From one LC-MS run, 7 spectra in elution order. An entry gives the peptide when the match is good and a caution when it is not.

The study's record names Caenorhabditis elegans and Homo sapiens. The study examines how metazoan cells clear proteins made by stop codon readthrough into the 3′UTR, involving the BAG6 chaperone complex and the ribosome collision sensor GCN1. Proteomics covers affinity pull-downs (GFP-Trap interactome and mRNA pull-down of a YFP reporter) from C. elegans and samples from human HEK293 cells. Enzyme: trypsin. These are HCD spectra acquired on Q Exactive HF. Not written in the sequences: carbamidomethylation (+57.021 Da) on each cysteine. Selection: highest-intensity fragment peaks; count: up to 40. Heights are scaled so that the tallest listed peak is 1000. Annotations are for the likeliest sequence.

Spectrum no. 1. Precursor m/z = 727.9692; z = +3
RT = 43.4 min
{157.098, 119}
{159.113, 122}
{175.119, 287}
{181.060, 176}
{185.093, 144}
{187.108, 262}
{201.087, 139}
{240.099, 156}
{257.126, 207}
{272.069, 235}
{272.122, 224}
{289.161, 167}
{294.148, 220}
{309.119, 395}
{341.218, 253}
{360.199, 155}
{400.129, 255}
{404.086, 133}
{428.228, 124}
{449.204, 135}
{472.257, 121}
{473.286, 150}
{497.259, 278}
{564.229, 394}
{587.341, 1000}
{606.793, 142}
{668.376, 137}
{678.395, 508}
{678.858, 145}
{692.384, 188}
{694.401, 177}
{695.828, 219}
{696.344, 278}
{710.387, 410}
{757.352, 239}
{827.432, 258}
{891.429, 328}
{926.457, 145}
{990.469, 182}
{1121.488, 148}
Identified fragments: none made
Match: no confident match

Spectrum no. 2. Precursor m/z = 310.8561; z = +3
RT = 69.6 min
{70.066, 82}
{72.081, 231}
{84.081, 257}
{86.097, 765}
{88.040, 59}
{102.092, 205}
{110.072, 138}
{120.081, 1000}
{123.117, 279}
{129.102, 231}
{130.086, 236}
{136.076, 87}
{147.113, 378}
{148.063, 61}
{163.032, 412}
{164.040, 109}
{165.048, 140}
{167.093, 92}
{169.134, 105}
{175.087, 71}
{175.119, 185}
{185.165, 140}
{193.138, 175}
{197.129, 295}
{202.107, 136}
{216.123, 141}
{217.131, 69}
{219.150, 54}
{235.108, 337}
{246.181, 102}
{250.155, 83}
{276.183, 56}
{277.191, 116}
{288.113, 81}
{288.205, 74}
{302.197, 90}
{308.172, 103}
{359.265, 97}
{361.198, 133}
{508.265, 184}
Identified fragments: none made
Match: no peptide assigned

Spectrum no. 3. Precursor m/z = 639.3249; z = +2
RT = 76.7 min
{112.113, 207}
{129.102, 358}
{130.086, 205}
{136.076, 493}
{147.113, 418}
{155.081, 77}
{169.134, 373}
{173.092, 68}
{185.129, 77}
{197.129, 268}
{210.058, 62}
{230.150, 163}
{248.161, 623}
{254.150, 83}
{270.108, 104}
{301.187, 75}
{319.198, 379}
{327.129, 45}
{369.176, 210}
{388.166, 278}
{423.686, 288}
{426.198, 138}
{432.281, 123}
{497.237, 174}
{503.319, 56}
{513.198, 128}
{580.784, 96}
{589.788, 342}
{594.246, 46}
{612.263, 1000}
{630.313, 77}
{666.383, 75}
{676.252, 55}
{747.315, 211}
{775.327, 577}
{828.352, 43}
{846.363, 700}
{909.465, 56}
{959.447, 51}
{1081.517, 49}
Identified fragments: 147.11 [y1]; 248.16 [y2]; 319.20 [y3]; 432.28 [y4]; 846.36 [b8]; 423.69 [b8 2+]; 959.45 [b9]; 129.10 [y1-H2O]; 130.09 [y1-NH3]; 230.15 [y2-H2O]; 301.19 [y3-H2O]; 828.35 [b8-H2O]; 630.31 [precursor-H2O 2+]
Match: MADKDGDLIATK
Chance of being right: 0.80
Not ruled out: n/a

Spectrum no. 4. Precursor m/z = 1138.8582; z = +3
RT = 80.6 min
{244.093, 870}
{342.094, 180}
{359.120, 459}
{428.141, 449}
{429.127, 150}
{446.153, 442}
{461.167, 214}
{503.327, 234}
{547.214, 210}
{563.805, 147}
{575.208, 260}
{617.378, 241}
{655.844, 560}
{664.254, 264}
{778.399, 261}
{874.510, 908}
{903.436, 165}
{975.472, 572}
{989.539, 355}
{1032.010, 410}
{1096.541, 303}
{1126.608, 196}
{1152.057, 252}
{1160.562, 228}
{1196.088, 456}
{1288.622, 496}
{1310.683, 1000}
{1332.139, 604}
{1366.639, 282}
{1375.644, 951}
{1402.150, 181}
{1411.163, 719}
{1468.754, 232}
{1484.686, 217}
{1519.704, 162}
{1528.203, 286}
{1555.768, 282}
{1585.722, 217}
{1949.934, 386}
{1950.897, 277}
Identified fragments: none made
Match: unidentified

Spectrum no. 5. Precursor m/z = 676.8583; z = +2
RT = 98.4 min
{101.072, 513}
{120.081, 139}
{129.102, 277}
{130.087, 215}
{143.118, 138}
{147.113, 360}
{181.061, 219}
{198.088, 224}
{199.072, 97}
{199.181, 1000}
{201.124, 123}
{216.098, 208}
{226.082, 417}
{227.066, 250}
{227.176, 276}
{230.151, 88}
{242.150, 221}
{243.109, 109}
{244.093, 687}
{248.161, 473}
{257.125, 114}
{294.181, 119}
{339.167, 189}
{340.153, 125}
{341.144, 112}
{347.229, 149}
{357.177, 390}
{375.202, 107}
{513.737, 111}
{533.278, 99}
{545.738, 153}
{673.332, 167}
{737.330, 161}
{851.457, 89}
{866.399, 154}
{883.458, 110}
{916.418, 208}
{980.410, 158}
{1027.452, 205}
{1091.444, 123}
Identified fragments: 357.18 [b3]; 883.46 [b8]; 339.17 [b3-H2O]; 340.15 [b3-NH3]; 201.12 [a2]; 101.07 [imm Q]
Match: VEQLAGERHGTR
Chance of being right: 0.40
Not ruled out: n/a

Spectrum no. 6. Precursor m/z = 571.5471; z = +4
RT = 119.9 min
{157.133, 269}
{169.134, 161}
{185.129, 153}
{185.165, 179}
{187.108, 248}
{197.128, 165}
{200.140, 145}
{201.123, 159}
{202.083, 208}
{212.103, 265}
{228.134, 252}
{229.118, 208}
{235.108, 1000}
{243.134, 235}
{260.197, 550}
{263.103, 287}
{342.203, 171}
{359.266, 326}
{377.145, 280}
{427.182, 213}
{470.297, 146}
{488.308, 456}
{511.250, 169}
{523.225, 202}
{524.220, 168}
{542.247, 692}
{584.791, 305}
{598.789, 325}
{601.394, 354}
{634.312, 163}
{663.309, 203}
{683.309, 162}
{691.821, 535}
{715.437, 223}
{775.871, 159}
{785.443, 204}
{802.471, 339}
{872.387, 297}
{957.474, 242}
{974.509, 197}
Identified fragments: none made
Match: unassigned

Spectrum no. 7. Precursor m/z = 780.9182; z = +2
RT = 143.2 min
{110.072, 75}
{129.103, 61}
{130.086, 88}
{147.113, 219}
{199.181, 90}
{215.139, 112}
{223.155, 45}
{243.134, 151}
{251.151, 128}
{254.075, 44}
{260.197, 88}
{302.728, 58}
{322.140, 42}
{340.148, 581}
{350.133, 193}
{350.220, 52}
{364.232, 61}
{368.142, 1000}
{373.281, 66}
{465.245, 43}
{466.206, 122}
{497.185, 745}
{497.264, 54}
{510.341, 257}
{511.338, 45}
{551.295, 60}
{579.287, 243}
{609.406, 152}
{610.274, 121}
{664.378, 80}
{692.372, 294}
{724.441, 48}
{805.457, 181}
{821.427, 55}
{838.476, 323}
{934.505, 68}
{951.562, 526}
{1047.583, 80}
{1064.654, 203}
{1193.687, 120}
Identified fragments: none made
Match: no confident match